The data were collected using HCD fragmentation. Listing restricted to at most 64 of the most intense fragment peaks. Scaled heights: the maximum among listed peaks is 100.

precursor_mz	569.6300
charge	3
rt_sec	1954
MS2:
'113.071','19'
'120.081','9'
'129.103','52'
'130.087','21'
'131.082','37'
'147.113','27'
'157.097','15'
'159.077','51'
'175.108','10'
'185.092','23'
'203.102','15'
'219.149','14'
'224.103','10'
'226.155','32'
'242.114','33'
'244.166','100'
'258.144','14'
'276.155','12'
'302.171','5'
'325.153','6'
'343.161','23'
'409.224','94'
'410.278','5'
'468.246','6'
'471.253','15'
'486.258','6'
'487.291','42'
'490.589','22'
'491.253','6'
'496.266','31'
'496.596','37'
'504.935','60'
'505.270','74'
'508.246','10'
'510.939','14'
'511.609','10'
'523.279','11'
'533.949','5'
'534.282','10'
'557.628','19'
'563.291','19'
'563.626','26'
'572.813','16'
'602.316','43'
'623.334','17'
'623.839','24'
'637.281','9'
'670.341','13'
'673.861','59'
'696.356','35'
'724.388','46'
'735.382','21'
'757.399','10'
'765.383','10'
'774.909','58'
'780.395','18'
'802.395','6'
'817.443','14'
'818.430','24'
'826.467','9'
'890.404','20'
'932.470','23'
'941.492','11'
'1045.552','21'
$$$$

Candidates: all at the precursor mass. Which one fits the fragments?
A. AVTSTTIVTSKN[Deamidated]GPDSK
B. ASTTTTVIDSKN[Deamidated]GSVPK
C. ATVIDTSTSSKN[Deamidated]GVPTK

Which one? B, ASTTTTVIDSKN[Deamidated]GSVPK. b and y ions that find a matching peak: 2 for A, 16 for B and 2 for C.

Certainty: 99%
Labelled peaks:
y1-18: 129.103
y1-17: 130.087
a2: 131.082
y1: 147.113
b2: 159.077
int(TT-28): 175.108
int(TT-18): 185.092
int(TT): 203.102
y2-18: 226.155
b3-18: 242.114
y2: 244.166
int(TTV): 302.171
b4-18: 343.161
y8^2+: 409.224
y5: 487.291
y10^2+: 523.279
precursor-18^3+: 563.626
y11^2+: 572.813
y6: 602.316
y12^2+: 623.334
y12^2+ 13C: 623.839
y13^2+: 673.861
y14^2+: 724.388
y15^2+: 774.909
y8: 817.443
y16^2+: 818.430
y9: 932.470
y10: 1045.552